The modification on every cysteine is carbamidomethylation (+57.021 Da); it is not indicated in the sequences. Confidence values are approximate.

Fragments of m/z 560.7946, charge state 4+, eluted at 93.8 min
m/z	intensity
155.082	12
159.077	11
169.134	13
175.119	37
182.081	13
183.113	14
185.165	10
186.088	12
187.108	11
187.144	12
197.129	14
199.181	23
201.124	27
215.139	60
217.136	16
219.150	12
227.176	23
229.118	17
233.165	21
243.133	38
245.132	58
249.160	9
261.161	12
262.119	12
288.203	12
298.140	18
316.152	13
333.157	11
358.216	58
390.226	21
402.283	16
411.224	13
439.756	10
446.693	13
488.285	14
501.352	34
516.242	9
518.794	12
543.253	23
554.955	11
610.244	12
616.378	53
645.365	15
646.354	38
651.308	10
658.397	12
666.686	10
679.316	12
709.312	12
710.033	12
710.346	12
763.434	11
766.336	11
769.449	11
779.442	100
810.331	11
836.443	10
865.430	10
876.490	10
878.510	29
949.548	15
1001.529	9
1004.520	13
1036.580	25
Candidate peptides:
1. IEDDLEHVGPVSAVYDVVKR (confidence 99%)
Formula: C99H158N26O33
Monoisotopic mass: 2239.1485 Da
Precursor mass error: +0.4 ppm
Bonds covered: 11 of 19
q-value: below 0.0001
Protein match: Microtubule-actin cross-linking factor 1 (NEMVEDRAFT_v1g189121, A7SF35)
Taxon: Nematostella vectensis
Residues whose order the peaks leave open: I1-E2, D3-E6, H7-V8, G9-V11, V18-K19
What each peak is: 175.119 = y1, 402.283 = y3, 501.352 = y4, 616.378 = y5, 779.442 = y6, 390.226 = y6++, 878.510 = y7, 439.756 = y7++, 949.548 = y8, 1036.580 = y9, 518.794 = y9++, 645.365 = y12++, 763.434 = y14++, 666.686 = y18+++, 243.133 = b2, 215.139 = a2

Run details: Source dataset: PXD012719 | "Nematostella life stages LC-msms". Taxon: Nematostella vectensis. Cleavage enzyme: trypsin. Instrument: Q Exactive, HCD.